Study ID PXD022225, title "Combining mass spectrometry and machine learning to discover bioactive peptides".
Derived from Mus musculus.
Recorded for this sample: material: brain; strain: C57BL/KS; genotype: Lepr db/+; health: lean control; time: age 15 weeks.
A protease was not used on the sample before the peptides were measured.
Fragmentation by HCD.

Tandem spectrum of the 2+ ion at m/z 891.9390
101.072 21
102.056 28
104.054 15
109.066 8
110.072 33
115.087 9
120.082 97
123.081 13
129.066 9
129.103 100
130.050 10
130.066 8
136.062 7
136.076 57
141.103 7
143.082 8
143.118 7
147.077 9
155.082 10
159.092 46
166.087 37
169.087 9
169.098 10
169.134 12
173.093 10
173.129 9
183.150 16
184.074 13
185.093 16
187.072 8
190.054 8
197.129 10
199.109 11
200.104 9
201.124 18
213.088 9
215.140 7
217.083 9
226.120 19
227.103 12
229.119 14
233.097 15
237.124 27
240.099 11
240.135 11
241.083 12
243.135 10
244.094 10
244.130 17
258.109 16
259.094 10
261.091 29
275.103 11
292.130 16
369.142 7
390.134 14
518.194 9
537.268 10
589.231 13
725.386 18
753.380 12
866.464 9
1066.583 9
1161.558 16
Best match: MEEQAQSLIDKTTAAF (0.99)
Modified residues: none
Elemental formula: C76H123N19O28S
Monoisotopic mass: 1781.8506 Da
Precursor mass error: +7.2 ppm
Intensity explained: 34%
Bond coverage: 9 of 15
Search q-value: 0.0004
Protein: U1 small nuclear ribonucleoprotein C (Snrpc, Q62241)
Protein positions: 42-57
Measured neutral mass: 1781.863 Da
Order not fixed by the main ion series: M1-E2, S7-L8, D10-A14
Ion assignments:
101.072 21 imm Q
102.056 28 imm E
104.054 15 imm M
109.066 8 unknown
110.072 33 unknown
115.087 9 unknown
120.082 97 imm F
123.081 13 unknown
129.066 9 unknown
129.103 100 unknown
130.050 10 unknown
130.066 8 unknown
136.062 7 unknown
136.076 57 unknown
141.103 7 unknown
143.082 8 unknown
143.118 7 unknown
147.077 9 unknown
155.082 10 unknown
159.092 46 unknown
166.087 37 y1
169.087 9 unknown
169.098 10 unknown
169.134 12 unknown
173.093 10 unknown
173.129 9 unknown
183.150 16 unknown
184.074 13 unknown
185.093 16 unknown
187.072 8 unknown
190.054 8 unknown
197.129 10 unknown
199.109 11 unknown
200.104 9 unknown
201.124 18 unknown
213.088 9 unknown
215.140 7 unknown
217.083 9 unknown
226.120 19 internal TAA-18
227.103 12 unknown
229.119 14 unknown
233.097 15 a2
237.124 27 y2
240.099 11 unknown
240.135 11 unknown
241.083 12 unknown
243.135 10 unknown
244.094 10 unknown
244.130 17 internal TAA
258.109 16 unknown
259.094 10 unknown
261.091 29 b2
275.103 11 unknown
292.130 16 unknown
369.142 7 unknown
390.134 14 b3
518.194 9 b4
537.268 10 unknown
589.231 13 b5
725.386 18 unknown
753.380 12 y7
866.464 9 y8
1066.583 9 y10
1161.558 16 unknown